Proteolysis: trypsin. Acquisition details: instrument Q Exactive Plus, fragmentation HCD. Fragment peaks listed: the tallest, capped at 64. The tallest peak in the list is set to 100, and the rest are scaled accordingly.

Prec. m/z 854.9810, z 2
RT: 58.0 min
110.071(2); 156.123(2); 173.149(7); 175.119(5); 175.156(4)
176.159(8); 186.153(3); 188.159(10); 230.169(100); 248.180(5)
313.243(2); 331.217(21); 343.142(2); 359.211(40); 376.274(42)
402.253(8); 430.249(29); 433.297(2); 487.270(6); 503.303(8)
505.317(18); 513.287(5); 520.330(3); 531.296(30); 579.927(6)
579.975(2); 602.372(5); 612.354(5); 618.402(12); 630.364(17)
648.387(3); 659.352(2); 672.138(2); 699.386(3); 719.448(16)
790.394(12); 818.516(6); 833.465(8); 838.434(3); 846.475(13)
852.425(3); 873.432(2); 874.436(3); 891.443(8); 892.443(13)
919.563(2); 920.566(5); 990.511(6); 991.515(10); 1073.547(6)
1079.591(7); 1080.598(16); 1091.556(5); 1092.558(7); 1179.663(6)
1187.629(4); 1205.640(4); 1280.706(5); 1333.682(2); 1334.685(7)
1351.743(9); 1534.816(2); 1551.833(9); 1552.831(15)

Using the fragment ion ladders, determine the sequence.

The neutral mass is 1707.947 Da for the 2+ precursor at m/z 854.9810.

y series (read from the C-terminus; start 19.018, water plus a proton):
y1 376.274: +357.256 = K(+229.16)
y2 505.317: +129.043 = E
y3 618.402: +113.085 = L/I
y4 719.448: +101.046 = T
y5 818.516: +99.068 = V
y6 919.563: +101.047 = T
y7 1079.591: +160.028 = C(+57.02)
Between the last y ion and the whole peptide (MH+): 629.36 = a gap of unknown composition

b fragments, read from the N-terminus, starting with one proton (1.007):
b1 359.211: +358.204 = E with the terminal +229.16
b2 430.249: +71.038 = A
b3 531.296: +101.047 = T
b4 630.364: +99.068 = V
b5 790.394: +160.030 = C(+57.02)
b6 891.443: +101.049 = T
b7 990.511: +99.068 = V
b8 1091.556: +101.045 = T
b10 1333.682: +242.126 = a mass that would fit E + L/I
End of the b ladder to MH+ - H2O: 357.26 = K(+229.16)

Result: (tmt)-EATVC(cam)TVTLEK(tmt), 1707.948 Da (calculated). Note that the steps do not separate L from I.

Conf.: 99%
Peak identities: tag ion = 230.169, a1 = 331.217, b1 = 359.211, y1 = 376.274, a2 = 402.253, b2 = 430.249, a3 = 503.303, y2 = 505.317, b3-18 = 513.287, b3 = 531.296, a4 = 602.372, b4-18 = 612.354, y3 = 618.402, b4 = 630.364, y4 = 719.448, b5 = 790.394, y5 = 818.516, b6-18 = 873.432, b6 = 891.443, y6 = 919.563, b7 = 990.511, b8-18 = 1073.547, y7 = 1079.591, b8 = 1091.556, b10 = 1333.682